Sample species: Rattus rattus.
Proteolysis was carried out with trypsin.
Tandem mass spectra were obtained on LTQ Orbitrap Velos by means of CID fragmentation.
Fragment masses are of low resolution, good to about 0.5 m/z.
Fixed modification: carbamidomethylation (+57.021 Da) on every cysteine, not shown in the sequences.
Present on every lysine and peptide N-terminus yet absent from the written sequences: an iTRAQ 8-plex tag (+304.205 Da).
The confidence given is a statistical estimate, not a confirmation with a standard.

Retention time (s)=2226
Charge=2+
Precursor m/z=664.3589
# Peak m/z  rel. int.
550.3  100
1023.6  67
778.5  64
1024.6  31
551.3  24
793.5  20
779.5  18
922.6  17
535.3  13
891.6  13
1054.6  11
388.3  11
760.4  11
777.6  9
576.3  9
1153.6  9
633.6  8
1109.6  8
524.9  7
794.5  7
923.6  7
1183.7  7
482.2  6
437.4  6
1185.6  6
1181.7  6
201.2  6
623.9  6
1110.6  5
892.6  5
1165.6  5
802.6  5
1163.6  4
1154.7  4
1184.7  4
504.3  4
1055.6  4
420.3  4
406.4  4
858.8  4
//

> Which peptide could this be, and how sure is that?
TEQDLYVR
Probability: 0.99
Runners-up: none in contention

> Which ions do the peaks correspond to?
m/z 388.3: y6-H2O²⁺
m/z 406.4: b1
m/z 420.3: y3-NH3
m/z 437.4: y3
m/z 535.3: b2
m/z 550.3: y4
m/z 551.3: y4 13C
m/z 760.4: b4-H2O
m/z 778.5: b4
m/z 779.5: b4 13C
m/z 793.5: y6
m/z 794.5: y6 13C
m/z 891.6: b5
m/z 892.6: b5 13C
m/z 922.6: y7
m/z 923.6: y7 13C
m/z 1054.6: b6
m/z 1055.6: b6 13C
m/z 1153.6: b7
m/z 1154.7: b7 13C

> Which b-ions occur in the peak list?
b1, b2, b4, b5, b6 and b7.

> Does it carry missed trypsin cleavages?
None.

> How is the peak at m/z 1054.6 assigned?
The peak at m/z 1054.6 comes from b6, that is, the first 6 residues (TEQDLY), charge 1+.